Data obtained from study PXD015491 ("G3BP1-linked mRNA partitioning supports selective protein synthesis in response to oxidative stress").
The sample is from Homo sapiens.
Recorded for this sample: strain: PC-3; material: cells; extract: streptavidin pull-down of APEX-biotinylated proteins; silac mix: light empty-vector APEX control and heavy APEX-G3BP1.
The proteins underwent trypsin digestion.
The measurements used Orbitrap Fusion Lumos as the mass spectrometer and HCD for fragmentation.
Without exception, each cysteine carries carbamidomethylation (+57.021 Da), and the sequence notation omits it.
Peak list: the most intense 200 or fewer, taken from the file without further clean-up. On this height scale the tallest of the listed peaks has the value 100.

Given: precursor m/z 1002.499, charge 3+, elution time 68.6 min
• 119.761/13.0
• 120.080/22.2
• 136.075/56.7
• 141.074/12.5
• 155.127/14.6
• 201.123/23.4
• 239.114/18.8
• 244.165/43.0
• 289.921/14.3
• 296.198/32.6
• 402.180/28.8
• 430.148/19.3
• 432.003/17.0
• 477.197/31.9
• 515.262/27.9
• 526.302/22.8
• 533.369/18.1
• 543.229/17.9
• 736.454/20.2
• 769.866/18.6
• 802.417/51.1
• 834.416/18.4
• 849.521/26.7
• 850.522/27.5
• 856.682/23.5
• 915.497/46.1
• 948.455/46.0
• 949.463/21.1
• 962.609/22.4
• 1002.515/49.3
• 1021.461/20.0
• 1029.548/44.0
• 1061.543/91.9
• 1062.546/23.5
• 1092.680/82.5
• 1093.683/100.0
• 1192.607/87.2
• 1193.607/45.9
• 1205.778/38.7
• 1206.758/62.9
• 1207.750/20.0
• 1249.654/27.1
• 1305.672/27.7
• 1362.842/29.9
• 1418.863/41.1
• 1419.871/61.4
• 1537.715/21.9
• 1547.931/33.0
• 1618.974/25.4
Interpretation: THYIVGYNLPSYEYLYNLGDQYALK(+8)
Estimated probability: 99%
Mods: a heavy SILAC label on K25
Chemical formula: C136[13C]6H201N29[15N]2O41
Theoretical neutral mass: 3004.4738 Da
Intensity explained: 42%
Source protein: Dolichyl-diphosphooligosaccharide--protein glycosyltransferase subunit 1 (RPN1, P04843)
Observed mass: 3004.475 Da
Labelled peaks:
Imm-Y 136.08
y1 155.13
b2 239.11
b3 402.18
PSYE internal 477.20
b4 515.26
y7 802.42
b7 834.42
y8 915.50
b8 948.46
b8 iso1 949.46
y9 1029.55
b9 1061.54
b9 iso1 1062.55
y10 1192.61
y10 iso1 1193.61
y11 1305.67
b13 1537.72